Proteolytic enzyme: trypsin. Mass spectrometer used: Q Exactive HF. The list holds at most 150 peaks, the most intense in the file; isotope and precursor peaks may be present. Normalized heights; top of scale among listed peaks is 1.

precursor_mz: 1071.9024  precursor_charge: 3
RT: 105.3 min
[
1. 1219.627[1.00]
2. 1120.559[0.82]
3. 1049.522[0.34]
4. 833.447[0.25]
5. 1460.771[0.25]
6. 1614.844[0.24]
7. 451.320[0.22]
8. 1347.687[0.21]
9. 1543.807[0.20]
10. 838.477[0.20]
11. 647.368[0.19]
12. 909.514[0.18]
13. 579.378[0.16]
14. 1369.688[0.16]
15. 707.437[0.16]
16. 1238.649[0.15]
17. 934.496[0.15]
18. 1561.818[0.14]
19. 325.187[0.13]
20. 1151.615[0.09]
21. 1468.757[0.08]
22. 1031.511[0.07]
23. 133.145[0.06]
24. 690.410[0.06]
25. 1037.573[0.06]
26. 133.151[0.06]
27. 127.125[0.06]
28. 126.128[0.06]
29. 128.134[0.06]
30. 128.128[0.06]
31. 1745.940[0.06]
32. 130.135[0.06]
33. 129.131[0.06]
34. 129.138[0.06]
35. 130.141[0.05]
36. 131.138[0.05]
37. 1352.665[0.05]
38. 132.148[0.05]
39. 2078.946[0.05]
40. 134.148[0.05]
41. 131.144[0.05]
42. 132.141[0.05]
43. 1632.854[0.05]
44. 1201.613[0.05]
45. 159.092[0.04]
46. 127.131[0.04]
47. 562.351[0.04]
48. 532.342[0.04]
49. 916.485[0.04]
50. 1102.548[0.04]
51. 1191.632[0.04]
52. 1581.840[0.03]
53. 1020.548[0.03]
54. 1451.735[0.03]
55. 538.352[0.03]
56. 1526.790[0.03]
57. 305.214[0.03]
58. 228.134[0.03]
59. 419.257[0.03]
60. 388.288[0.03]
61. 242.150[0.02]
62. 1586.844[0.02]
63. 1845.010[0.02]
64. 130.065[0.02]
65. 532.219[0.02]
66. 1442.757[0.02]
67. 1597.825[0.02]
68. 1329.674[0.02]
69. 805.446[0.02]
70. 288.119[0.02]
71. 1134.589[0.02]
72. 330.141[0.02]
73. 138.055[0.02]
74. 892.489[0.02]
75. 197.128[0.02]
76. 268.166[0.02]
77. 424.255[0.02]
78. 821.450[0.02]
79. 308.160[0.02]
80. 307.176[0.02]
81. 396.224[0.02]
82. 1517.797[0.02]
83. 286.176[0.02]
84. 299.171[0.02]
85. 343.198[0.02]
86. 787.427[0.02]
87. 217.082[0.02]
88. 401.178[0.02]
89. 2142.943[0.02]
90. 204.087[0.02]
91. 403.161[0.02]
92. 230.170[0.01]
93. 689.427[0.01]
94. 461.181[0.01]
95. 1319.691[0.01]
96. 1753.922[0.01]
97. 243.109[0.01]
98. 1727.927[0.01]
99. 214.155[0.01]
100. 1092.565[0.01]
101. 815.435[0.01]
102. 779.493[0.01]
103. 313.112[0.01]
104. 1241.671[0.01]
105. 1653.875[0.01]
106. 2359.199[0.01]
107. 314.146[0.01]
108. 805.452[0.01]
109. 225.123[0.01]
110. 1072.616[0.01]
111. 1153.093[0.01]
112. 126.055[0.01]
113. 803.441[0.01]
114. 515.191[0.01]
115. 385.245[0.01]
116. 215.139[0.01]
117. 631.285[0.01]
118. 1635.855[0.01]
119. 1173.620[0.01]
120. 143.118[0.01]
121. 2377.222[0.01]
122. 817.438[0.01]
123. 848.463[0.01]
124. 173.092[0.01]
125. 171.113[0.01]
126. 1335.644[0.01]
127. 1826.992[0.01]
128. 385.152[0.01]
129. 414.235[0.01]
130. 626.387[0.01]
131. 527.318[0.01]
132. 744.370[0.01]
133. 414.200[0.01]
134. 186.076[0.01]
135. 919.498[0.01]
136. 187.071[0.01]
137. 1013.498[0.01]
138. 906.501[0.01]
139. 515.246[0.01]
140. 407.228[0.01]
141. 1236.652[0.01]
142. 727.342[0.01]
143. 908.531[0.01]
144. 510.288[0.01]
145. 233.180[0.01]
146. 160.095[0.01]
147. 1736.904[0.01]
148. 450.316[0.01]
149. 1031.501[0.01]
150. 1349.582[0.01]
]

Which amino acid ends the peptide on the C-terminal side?
K, lysine.

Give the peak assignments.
[(126.128, "tag reporter"), (127.125, "tag reporter"), (127.131, "tag reporter"), (128.128, "tag reporter"), (128.134, "tag reporter"), (129.131, "tag reporter"), (129.138, "tag reporter"), (130.135, "tag reporter"), (130.141, "tag reporter"), (131.138, "tag reporter"), (131.144, "tag reporter"), (132.141, "tag reporter"), (132.148, "tag reporter"), (133.145, "tag reporter"), (133.151, "tag reporter"), (134.148, "tag reporter"), (143.118, "internal AV-CO"), (159.092, "immonium W"), (160.095, "immonium W iso1"), (171.113, "internal AV"), (173.092, "internal TA"), (187.071, "internal DA"), (197.128, "internal LT-H2O"), (214.155, "internal QL-CO"), (215.139, "internal LT"), (217.082, "internal TD"), (228.134, "internal VQ"), (242.150, "internal QL"), (243.109, "internal NQ"), (268.166, "internal LTA-H2O"), (286.176, "internal LTA"), (288.119, "internal TDA"), (299.171, "internal AVQ"), (305.214, "tag ion"), (314.146, "internal NQA"), (325.187, "internal QLT-H2O"), (330.141, "internal SNQ"), (343.198, "internal QLT"), (385.152, "internal DWT-H2O"), (385.245, "internal TALV"), (401.178, "internal SNQA"), (403.161, "internal DWT"), (414.200, "internal DAVQ"), (414.235, "internal QLTA"), (419.257, "b1"), (451.320, "y1"), (461.181, "internal MSNQ"), (532.342, "b2"), (562.351, "y2-NH3"), (579.378, "y2"), (647.368, "b3"), (689.427, "y3-H2O"), (690.410, "y3-NH3"), (707.437, "y3"), (805.452, "a4"), (815.435, "b4-H2O"), (821.450, "y4-NH3"), (833.447, "b4"), (838.477, "y4"), (892.489, "y5-NH3"), (906.501, "a5"), (909.514, "y5"), (916.485, "b5-H2O"), (934.496, "b5"), (1020.548, "y6-NH3"), (1031.511, "b6-H2O"), (1037.573, "y6"), (1049.522, "b6"), (1092.565, "a7"), (1102.548, "b7-H2O"), (1120.559, "b7"), (1134.589, "y7-NH3"), (1151.615, "y7"), (1191.632, "a8"), (1201.613, "b8-H2O"), (1219.627, "b8"), (1238.649, "y8"), (1319.691, "a9"), (1329.674, "b9-H2O"), (1347.687, "b9"), (1352.665, "y9-NH3"), (1369.688, "y9"), (1442.757, "b10-H2O"), (1451.735, "y10-NH3"), (1460.771, "b10"), (1468.757, "y10"), (1543.807, "b11-H2O"), (1561.818, "b11"), (1581.840, "y11"), (1614.844, "b12-H2O"), (1632.854, "b12"), (1635.855, "y12-NH3"), (1727.927, "b13-H2O"), (1736.904, "y13-NH3"), (1745.940, "b13"), (1753.922, "y13"), (1826.992, "b14-H2O"), (1845.010, "b14"), (2359.199, "b19-NH3")]

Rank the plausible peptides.
#1 [+304.2071]-NLDWTDAVQLTALVMSNQAMQQK[+304.2071] | 99%

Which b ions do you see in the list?
b1, b2, b3, b4, b5, b6, b7, b8, b9, b10, b11, b12, b13 and b14.

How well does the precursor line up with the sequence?
Expected m/z 1071.9012; deviation +1.1 ppm.

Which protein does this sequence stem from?
Similar to human chromosome 19 open reading frame 12 (C1h19orf12, D3ZWS2), residues 102 to 124 (not unique: other genes encoding it, 1).